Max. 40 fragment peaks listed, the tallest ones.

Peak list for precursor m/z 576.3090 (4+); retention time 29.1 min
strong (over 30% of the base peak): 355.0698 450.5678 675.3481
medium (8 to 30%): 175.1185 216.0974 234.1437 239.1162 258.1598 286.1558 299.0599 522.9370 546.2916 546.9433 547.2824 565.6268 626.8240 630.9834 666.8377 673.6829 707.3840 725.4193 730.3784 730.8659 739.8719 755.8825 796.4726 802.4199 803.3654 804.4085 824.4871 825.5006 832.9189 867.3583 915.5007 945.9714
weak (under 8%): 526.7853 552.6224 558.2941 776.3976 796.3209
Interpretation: LGIKPESVQ(+0.98)PHRPTTNPNTSK (secure)
PTMs: deamidation on Q9
Elemental formula: C99H164N30O33
Precursor mass error: -0.4 ppm
Explained intensity: 52%
Cleavages seen: 11 of 20
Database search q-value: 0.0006
Source protein: Cysteine and glycine-rich protein 2 (CSRP2, Q16527)
Residues whose order the peaks leave open: G2-I3, P5-E6, R12-N16, P17-T19, S20-K21
Peaks accounted for: 216.0974 [int TN], 234.1437 [y2+], 450.5678 [y12+++], 546.2916 [y5+], 558.2941 [y10++], 626.8240 [y11++], 630.9834 [y17+++], 666.8377 [y12-NH3++], 673.6829 [y18+++], 675.3481 [y12++], 725.4193 [b7+], 730.3784 [y20+++], 730.8659 [y13-H2O++], 739.8719 [y13++], 824.4871 [b8+], 832.9189 [y15++], 945.9714 [y17++]

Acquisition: The sample was prepared from Homo sapiens. Sample conditions: strain: HEK293; material: cell lysate; extract: GFP-Trap affinity pull-down. Digestion protease: trypsin. The fragmentation method was HCD, and the measurements were made on Q Exactive HF-X.